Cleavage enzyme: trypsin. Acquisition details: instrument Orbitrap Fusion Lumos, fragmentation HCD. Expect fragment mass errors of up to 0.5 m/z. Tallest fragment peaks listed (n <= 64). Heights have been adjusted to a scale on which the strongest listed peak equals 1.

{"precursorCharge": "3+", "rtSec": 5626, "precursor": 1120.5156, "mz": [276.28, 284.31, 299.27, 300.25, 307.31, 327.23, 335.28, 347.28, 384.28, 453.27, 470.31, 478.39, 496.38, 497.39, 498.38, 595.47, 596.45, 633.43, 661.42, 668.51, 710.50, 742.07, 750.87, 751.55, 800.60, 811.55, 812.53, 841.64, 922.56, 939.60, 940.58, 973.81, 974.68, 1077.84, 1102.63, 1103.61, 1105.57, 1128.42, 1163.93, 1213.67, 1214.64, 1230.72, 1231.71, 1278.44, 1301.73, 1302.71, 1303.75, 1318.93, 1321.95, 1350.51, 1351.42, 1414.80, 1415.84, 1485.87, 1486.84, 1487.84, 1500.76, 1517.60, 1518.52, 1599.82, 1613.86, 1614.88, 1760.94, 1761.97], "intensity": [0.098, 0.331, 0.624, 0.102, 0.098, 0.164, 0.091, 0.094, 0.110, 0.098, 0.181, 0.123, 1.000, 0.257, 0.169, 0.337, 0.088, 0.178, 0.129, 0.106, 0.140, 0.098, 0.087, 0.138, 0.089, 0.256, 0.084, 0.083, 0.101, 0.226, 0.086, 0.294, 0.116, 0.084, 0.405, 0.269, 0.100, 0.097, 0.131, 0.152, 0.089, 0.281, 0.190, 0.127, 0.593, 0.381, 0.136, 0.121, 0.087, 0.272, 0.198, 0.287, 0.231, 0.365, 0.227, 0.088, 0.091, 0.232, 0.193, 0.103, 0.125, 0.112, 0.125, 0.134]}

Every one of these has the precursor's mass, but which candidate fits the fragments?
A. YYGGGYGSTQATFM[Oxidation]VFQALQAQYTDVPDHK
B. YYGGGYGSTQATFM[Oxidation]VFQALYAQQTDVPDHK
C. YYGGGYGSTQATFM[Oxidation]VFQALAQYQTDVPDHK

C. For the b and y ions, the match counts are 26 for A, 26 for B and 28 for C.

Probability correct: 99%
Ions assigned:
284.31	y2
299.27	a2
327.23	b2
384.28	b3
470.31	a5 or y8(2+)
478.39	y4-H2O
496.38	y4
497.39	y4+i
595.47	y5
596.45	y5+i
633.43	a6
661.42	b6
710.50	y6
800.60	b15(2+)
811.55	y7
812.53	y7+i
922.56	y8-NH3
939.60	y8
940.58	y8+i
973.81	b18(2+)
1077.84	y18(2+)
1102.63	y9
1103.61	y9+i
1105.57	b11
1128.42	y19(2+)
1163.93	y20(2+)
1213.67	y10-NH3
1214.64	y10-NH3+i
1230.72	y10
1231.71	y10+i
1278.44	y22(2+)
1301.73	y11
1302.71	y11+i
1321.95	y23(2+)
1350.51	y24(2+)
1414.80	y12
1415.84	y12+i
1485.87	y13
1486.84	y13+i
1500.76	b14
1517.60	y28(2+)
1599.82	b15
1613.86	y14
1614.88	y14+i
1760.94	y15
1761.97	y15+i